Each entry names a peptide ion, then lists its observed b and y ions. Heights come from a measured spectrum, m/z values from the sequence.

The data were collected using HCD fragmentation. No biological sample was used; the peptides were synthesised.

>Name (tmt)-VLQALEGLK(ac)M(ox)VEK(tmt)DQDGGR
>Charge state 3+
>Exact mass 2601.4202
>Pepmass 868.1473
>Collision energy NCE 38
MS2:
289.1619: 10000 (y3)
329.2386: 5000 (b1)
532.2474: 4600 (y5)
641.4184: 3601 (b4)
570.3813: 3101 (b3)
442.3227: 2900 (b2)
883.5450: 2300 (b6)
940.5665: 2100 (b7)
754.5024: 1899 (b5)
502.7697: 1400 (y7²⁺)
1053.6505: 1300 (b8)
175.1190: 1200 (y1)
647.2744: 900 (y6)
616.8253: 700 (y9²⁺)
1133.5748: 600 (y8)
404.1888: 500 (y4)
1157.6400: 500 (b16²⁺)
799.9549: 400 (b12²⁺)
1137.6017: 400 (y18²⁺)
1232.6432: 400 (y9)
232.1404: 300 (y2)
860.4485: 300 (y13²⁺)
1036.0973: 300 (b14²⁺)
1214.6615: 300 (b18²⁺)
567.2911: 200 (y8²⁺)
1081.0597: 200 (y17²⁺)

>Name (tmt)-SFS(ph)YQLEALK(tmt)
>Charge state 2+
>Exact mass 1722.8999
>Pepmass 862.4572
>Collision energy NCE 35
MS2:
376.2757: 10000 (y1)
560.3969: 6001 (y3)
317.2022: 5098 (b1)
489.3598: 4399 (y2)
802.5236: 3799 (y5)
464.2707: 3701 (b2)
689.4395: 3501 (y4)
1093.6455: 2300 (y7)
930.5822: 1600 (y6)
922.3909: 600 (b5)
1035.4750: 400 (b6)
1164.5176: 300 (b7)
1235.5547: 200 (b8)
631.2690: 100 (b3)

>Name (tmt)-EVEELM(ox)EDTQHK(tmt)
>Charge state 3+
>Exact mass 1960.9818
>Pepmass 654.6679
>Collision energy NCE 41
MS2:
716.3664: 10000 (b4)
376.2757: 8599 (y1)
513.3347: 6299 (y2)
587.3238: 4800 (b3)
829.4504: 4500 (b5)
257.1710: 3601 (y2²⁺)
359.2128: 2600 (b1)
458.2812: 2500 (b2)
742.4409: 1100 (y4)
641.3932: 800 (y3)
857.4678: 500 (y5)
371.7241: 400 (y4²⁺)
976.4858: 300 (b6)
986.5104: 300 (y6)
429.2375: 200 (y5²⁺)

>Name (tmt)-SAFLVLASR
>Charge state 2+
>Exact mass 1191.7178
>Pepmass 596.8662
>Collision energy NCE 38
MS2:
648.3918: 10000 (b4)
747.4603: 9800 (b5)
175.1190: 9199 (y1)
535.3077: 5298 (b3)
317.2022: 3701 (b1)
388.2393: 3201 (b2)
860.5443: 3101 (b6)
876.5302: 2000 (y8)
805.4930: 1801 (y7)
545.3406: 1700 (y5)
446.2722: 1600 (y4)
658.4246: 1500 (y6)
931.5814: 1500 (b7)
333.1881: 1400 (y3)
262.1510: 1300 (y2)
1018.6135: 1100 (b8)